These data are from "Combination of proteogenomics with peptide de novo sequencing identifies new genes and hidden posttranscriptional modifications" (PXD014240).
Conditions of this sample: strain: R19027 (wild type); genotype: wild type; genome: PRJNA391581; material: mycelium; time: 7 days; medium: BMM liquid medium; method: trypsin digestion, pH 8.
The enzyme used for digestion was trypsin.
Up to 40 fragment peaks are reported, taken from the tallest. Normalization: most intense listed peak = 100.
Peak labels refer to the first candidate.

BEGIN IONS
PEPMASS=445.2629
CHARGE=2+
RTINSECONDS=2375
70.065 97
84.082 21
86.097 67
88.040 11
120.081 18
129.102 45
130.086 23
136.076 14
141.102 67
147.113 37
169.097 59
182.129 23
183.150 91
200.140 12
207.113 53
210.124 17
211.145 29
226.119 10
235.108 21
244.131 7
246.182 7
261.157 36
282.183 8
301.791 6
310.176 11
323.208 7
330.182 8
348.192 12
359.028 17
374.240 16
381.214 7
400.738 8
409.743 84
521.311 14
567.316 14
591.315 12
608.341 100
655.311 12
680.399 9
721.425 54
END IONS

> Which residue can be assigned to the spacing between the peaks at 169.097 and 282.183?
The step is 113.086; leucine or isoleucine (L/I) has residue mass 113.084 and matches it.

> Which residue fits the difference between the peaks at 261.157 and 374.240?
The distance between the peaks is 113.083, which fits the residue mass of leucine or isoleucine (L/I), 113.084.

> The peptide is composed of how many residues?
Residues: 8.

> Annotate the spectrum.
147.113 y1 +K, 261.157 y2 +N, 374.240 y3 +L, 521.311 y4 +F, 608.341 y5 +S, 721.425 y6 +I, 409.743 y7++ +P, 169.097 b2 +AP, 282.183 b3 +I, 129.102 y1-H2O, 130.086 y1-NH3, 244.131 y2-NH3, 591.315 y5-NH3, 400.738 y7-H2O++, 141.102 a2, 183.150 int PI-CO, 207.113 int SF-CO, 211.145 int PI, 235.108 int SF, 330.182 int ISF-H2O, 348.192 int ISF, 70.065 immonium P, 84.082 immonium K-NH3, 86.097 immonium L/I, 120.081 immonium F

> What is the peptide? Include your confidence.
APISFLNK
Match confidence: 0.99

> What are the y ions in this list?
y1, y2, y3, y4, y5, y6 and y7.

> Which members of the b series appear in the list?
b2 and b3.

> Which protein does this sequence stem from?
Peptidase S8/S53 domain-containing protein (SMACR_00009, A0A8S8ZDY1), residues 605 to 612.